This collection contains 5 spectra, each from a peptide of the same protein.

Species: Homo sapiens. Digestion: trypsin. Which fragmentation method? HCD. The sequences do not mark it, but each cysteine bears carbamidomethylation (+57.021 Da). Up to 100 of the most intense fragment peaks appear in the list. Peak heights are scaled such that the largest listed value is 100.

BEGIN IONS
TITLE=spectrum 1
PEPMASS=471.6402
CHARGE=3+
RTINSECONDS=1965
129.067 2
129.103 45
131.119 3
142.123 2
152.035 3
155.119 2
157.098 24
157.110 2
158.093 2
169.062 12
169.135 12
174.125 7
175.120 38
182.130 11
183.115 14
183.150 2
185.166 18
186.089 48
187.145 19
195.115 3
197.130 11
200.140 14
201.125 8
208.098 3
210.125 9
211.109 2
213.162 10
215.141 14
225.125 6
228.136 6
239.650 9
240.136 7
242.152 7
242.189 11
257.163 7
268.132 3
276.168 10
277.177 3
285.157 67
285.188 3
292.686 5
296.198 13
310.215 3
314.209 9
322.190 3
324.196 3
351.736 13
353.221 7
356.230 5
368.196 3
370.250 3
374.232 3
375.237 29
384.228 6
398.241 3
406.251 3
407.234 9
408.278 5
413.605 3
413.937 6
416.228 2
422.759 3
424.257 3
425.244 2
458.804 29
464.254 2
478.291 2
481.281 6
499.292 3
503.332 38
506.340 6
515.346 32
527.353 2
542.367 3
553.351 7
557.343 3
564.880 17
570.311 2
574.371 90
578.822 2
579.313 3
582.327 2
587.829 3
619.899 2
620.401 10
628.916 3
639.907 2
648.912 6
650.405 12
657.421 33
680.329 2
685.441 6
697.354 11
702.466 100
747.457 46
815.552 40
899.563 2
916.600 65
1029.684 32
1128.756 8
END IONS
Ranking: {"VGQVITIKAKVTR": "99%"}
Assigned peaks:
| m/z | ion |
|---|---|
| 129.10 | a2 |
| 157.10 | b2 |
| 157.11 | y1-H2O |
| 158.09 | y1-NH3 |
| 175.12 | y1 |
| 183.12 | int. VT-H2O |
| 185.17 | int. VI-CO |
| 186.09 | int. GQ |
| 187.15 | int. IT-CO |
| 197.13 | int. IT-H2O |
| 200.14 | int. KA |
| 201.13 | int. VT |
| 213.16 | int. VI |
| 215.14 | int. IT |
| 228.14 | int. QV |
| 242.19 | int. IK |
| 257.16 | a3 |
| 268.13 | b3-NH3 |
| 276.17 | y2 |
| 285.16 | b3 |
| 296.20 | int. VIT-H2O |
| 314.21 | int. VIT |
| 351.74 | y6^2+ |
| 356.23 | a4 |
| 375.24 | y3 |
| 384.23 | b4 |
| 398.24 | int. GQVI |
| 408.28 | y7^2+ |
| 458.80 | y8^2+ |
| 503.33 | y4 |
| 506.34 | y9-H2O^2+ |
| 515.35 | y9^2+ |
| 557.34 | y5-NH3 |
| 564.88 | y10^2+ |
| 574.37 | y5 |
| 619.90 | b12^2+ |
| 620.40 | y11-NH3^2+ |
| 628.92 | y11^2+ |
| 648.91 | y12-NH3^2+ |
| 657.42 | y12^2+ |
| 685.44 | y6-NH3 |
| 702.47 | y6 |
| 815.55 | y7 |
| 916.60 | y8 |
| 1029.68 | y9 |
| 1128.76 | y10 |

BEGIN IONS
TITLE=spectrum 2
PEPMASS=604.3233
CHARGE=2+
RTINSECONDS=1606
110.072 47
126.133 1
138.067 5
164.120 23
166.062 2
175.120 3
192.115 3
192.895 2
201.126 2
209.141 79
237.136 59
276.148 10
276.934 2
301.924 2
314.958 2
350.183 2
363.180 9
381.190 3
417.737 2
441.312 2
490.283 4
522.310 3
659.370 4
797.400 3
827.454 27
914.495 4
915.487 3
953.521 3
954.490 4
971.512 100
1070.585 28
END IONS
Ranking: {"HVGSPAHLAYR": "99%"}
Assigned peaks:
| m/z | ion |
|---|---|
| 110.07 | immonium H |
| 175.12 | y1 |
| 209.14 | a2 |
| 237.14 | b2 |
| 276.15 | b3-H2O |
| 363.18 | b4-H2O |
| 381.19 | b4 |
| 490.28 | int. PAHLA |
| 522.31 | y4 |
| 659.37 | y5 |
| 827.45 | y7 |
| 914.50 | y8 |
| 954.49 | y9-NH3 |
| 971.51 | y9 |
| 1070.59 | y10 |

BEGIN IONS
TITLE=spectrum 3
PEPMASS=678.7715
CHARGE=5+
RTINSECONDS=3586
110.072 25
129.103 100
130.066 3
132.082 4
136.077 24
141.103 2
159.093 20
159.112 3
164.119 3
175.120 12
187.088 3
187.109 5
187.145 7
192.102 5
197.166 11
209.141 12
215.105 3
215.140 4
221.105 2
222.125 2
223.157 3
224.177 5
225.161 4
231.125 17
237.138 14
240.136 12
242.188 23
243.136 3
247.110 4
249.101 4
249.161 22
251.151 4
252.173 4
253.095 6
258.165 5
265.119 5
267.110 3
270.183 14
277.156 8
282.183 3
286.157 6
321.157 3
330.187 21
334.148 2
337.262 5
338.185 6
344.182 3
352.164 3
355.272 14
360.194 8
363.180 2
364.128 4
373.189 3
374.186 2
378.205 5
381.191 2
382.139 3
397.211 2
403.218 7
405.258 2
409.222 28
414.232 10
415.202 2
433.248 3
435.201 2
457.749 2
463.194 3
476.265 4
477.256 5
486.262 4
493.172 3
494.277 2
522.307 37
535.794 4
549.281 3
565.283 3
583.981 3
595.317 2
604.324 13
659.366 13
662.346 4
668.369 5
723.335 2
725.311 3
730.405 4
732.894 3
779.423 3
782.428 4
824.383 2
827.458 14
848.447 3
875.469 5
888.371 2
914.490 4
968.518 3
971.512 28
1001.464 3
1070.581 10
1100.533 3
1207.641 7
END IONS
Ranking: {"IKIYTLEEHDVLSVWVEKHVGSPAHLAYR": "98%"}
Assigned peaks:
| m/z | ion |
|---|---|
| 110.07 | immonium H |
| 136.08 | immonium Y |
| 159.09 | immonium W |
| 159.11 | int. SV-CO |
| 175.12 | y1 |
| 187.11 | int. SV |
| 187.15 | int. TL-CO |
| 209.14 | int. HV-CO |
| 215.11 | int. DV |
| 215.14 | int. TL |
| 223.16 | int. HL-CO |
| 224.18 | b2-H2O |
| 225.16 | b2-NH3 |
| 237.14 | int. HV |
| 242.19 | b2 |
| 243.14 | int. LE |
| 247.11 | int. YT-H2O |
| 249.10 | int. EH-H2O |
| 249.16 | int. IY-CO |
| 251.15 | int. HL |
| 253.10 | int. HD |
| 265.12 | int. YT |
| 267.11 | int. EH |
| 277.16 | int. IY |
| 286.16 | int. VW |
| 321.16 | y2-NH3 |
| 330.19 | y5^2+ |
| 337.26 | b3-H2O |
| 338.19 | y2 |
| 344.18 | int. TLE |
| 352.16 | int. HDV |
| 355.27 | b3 |
| 360.19 | int. IYT-H2O |
| 364.13 | int. EHD-H2O |
| 373.19 | int. SVW |
| 378.21 | int. IYT |
| 381.19 | int. HVGS |
| 382.14 | int. EHD |
| 403.22 | y11^3+ |
| 409.22 | y3 |
| 414.23 | y7^2+ |
| 415.20 | int. WVE |
| 457.75 | y8^2+ |
| 477.26 | y9-H2O^2+ |
| 486.26 | y9^2+ |
| 494.28 | int. VEKH |
| 522.31 | y4 |
| 535.79 | y10^2+ |
| 583.98 | y15^3+ |
| 595.32 | y11-H2O^2+ |
| 604.32 | y11^2+ |
| 659.37 | y5 |
| 668.37 | y12^2+ |
| 730.41 | y6 |
| 732.89 | y13^2+ |
| 782.43 | y14^2+ |
| 827.46 | y7 |
| 875.47 | y15^2+ |
| 914.49 | y8 |
| 968.52 | y17^2+ |
| 971.51 | y9 |
| 1070.58 | y10 |
| 1207.64 | y11 |

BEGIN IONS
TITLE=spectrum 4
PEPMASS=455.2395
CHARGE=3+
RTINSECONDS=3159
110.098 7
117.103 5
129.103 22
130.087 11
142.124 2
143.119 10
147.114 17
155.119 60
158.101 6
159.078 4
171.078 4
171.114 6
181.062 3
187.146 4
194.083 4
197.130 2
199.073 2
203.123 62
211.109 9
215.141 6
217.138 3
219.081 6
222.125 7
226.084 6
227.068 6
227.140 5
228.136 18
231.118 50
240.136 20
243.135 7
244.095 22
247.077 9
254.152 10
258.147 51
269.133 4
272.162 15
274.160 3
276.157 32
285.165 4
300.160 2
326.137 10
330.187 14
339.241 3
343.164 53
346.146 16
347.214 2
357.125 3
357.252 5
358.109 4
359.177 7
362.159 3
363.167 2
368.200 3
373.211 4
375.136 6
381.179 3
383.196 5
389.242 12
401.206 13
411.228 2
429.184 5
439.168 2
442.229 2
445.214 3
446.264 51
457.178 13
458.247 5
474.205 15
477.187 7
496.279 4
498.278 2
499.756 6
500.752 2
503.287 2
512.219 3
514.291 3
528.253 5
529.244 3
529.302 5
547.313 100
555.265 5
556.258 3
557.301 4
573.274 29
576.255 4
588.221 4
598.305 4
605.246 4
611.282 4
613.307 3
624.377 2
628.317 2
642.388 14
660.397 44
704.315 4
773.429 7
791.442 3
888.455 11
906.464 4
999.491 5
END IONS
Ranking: {"VMVQDMLTGIEK": "99%"}
Assigned peaks:
| m/z | ion |
|---|---|
| 129.10 | y1-H2O |
| 130.09 | y1-NH3 |
| 143.12 | int. GI-CO |
| 147.11 | y1 |
| 159.08 | int. TG |
| 171.11 | int. GI |
| 187.15 | int. LT-CO |
| 197.13 | int. LT-H2O |
| 203.12 | a2 |
| 215.14 | int. LT |
| 219.08 | int. DM-CO |
| 228.14 | int. VQ |
| 231.12 | b2 |
| 243.14 | int. IE |
| 244.10 | int. QD |
| 247.08 | int. DM |
| 254.15 | int. LTG-H2O |
| 258.15 | y2-H2O |
| 272.16 | int. LTG |
| 274.16 | y5^2+ |
| 276.16 | y2 |
| 300.16 | int. GIE |
| 330.19 | b3 |
| 343.16 | int. VQD |
| 359.18 | int. MVQ |
| 375.14 | int. QDM |
| 389.24 | y3 |
| 401.21 | int. TGIE |
| 446.26 | y4 |
| 458.25 | b4 |
| 474.21 | int. MVQD |
| 529.30 | y5-H2O |
| 547.31 | y5 |
| 555.27 | b5-H2O |
| 573.27 | b5 |
| 642.39 | y6-H2O |
| 660.40 | y6 |
| 704.32 | b6 |
| 773.43 | y7-H2O |
| 791.44 | y7 |
| 888.46 | y8-H2O |
| 906.46 | y8 |

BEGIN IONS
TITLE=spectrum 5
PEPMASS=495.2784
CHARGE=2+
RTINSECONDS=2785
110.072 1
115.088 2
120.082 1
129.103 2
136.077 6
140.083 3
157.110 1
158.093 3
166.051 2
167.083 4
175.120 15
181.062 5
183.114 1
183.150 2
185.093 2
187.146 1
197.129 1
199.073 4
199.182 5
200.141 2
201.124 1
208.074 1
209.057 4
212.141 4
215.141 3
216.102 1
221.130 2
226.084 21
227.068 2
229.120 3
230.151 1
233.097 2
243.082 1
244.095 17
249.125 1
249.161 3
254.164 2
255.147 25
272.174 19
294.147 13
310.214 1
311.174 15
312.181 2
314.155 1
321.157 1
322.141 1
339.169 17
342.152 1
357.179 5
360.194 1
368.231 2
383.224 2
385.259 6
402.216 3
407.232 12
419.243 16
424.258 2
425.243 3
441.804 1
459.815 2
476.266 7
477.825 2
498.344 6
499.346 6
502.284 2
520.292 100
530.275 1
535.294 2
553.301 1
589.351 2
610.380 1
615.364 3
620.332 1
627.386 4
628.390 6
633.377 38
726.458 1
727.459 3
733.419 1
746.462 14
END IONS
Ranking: {"ENLITFPR": "99%"}
Assigned peaks:
| m/z | ion |
|---|---|
| 120.08 | immonium F |
| 157.11 | y1-H2O |
| 158.09 | y1-NH3 |
| 175.12 | y1 |
| 187.15 | int. IT-CO |
| 197.13 | int. IT-H2O |
| 215.14 | int. IT |
| 216.10 | a2 |
| 221.13 | int. TF-CO |
| 226.08 | b2-H2O |
| 227.07 | b2-NH3 |
| 244.10 | b2 |
| 249.13 | int. TF |
| 254.16 | y2-H2O |
| 255.15 | y2-NH3 |
| 272.17 | y2 |
| 339.17 | b3-H2O |
| 357.18 | b3 |
| 402.22 | y3-NH3 |
| 419.24 | y3 |
| 502.28 | y4-H2O |
| 520.29 | y4 |
| 553.30 | b5-H2O |
| 615.36 | y5-H2O |
| 633.38 | y5 |
| 746.46 | y6 |

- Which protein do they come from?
  Acetyl-coenzyme A thioesterase (ACOT12, Q8WYK0).

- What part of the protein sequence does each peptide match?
  VGQVITIKAKVTR (67-79), VMVQDMLTGIEK (91-102), ENLITFPR (295-302), IKIYTLEEHDVLSVWVEKHVGSPAHLAYR (377-405), HVGSPAHLAYR (395-405).

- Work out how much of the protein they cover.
  62 out of 555 residues (11%).